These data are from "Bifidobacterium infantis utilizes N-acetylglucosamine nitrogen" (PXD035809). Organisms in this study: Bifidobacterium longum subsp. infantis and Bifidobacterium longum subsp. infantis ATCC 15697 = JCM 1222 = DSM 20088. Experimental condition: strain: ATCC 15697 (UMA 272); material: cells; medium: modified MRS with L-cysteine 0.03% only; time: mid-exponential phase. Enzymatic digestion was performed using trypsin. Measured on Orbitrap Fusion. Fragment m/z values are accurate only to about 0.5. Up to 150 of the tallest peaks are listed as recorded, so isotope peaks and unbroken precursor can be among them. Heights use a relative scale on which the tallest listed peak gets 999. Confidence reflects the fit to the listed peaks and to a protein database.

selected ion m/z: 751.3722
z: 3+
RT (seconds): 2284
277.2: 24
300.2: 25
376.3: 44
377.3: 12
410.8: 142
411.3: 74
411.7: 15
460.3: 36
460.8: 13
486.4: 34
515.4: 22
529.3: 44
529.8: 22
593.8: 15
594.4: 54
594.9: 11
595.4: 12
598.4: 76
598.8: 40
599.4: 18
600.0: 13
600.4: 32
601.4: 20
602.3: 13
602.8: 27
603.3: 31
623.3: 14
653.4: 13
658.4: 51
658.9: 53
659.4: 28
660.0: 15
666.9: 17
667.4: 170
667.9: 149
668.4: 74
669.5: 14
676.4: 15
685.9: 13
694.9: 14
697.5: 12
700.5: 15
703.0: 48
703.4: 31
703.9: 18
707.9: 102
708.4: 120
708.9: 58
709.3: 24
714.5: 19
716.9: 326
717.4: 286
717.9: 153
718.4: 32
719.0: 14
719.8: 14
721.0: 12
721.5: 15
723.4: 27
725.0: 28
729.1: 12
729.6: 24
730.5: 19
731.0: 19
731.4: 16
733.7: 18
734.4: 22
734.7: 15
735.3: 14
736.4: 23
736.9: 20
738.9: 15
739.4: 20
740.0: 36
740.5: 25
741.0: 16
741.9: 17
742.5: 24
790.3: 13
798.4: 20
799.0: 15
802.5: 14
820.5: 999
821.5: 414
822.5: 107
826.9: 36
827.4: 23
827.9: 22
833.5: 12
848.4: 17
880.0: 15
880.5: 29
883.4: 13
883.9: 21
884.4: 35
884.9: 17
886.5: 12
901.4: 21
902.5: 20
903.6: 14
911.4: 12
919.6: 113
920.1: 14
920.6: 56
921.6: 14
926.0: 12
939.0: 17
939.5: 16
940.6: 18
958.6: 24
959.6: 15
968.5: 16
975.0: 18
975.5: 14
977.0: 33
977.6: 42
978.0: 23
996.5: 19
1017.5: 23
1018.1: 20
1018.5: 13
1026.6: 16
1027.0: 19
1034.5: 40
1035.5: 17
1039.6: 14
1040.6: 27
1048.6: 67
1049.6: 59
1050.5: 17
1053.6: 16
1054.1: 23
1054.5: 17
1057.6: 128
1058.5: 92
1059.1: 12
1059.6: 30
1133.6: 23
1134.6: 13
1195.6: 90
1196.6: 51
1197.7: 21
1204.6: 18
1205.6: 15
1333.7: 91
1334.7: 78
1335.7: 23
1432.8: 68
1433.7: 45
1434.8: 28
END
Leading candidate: TVVWNGPM[Oxidation]GVFEVPEFAAGTK
Confidence: 98%
Other contenders: nothing close
Chemical formula: C104H154N24O30S | Calculated monoisotopic mass: 2251.0983 Da | Error: -1.6 ppm | Backbone bonds with an ion: 12 of 20 | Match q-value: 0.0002 | Protein match: Phosphoglycerate kinase (pgk, B7GQU7) | Protein positions: 318-338
Fragment annotation:
300.2 → b(3)
376.3 → y(4)
377.3 → y(4) isotope
410.8 → y(8)(2+)
460.3 → y(9)(2+)
486.4 → b(4)
594.4 → y(6)
598.4 → y(11)(2+)
600.4 → b(5)
602.8 → b(11)(2+)
667.4 → b(12)(2+) or y(13)-H2O(2+)
707.9 → b(13)-H2O(2+)
716.9 → b(13)(2+)
723.4 → y(7)
820.5 → y(8)
821.5 → y(8) isotope
901.4 → b(8)
919.6 → y(9)
958.6 → b(9)
959.6 → b(9) isotope
977.0 → y(18)(2+)
1040.6 → b(10)-NH3
1048.6 → y(10)
1057.6 → b(10)
1058.5 → b(10) isotope
1195.6 → y(11)
1196.6 → y(11) isotope
1333.7 → b(12)
1334.7 → b(12) isotope
1432.8 → b(13)
1433.7 → b(13) isotope